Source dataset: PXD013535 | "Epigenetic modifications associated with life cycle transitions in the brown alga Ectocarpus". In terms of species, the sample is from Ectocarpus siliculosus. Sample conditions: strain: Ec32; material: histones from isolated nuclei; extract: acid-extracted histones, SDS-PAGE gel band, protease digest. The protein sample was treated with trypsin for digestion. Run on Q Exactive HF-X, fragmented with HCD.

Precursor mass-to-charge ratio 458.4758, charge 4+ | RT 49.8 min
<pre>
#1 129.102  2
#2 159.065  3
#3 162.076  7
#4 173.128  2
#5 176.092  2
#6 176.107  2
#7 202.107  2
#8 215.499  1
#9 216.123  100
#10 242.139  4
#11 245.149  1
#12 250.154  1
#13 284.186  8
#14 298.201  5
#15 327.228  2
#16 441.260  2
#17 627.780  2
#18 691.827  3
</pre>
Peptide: FTSIKEEADRFSAACR (60%)
Explained peaks:
  691.827 y12 2+
  627.780 y11 2+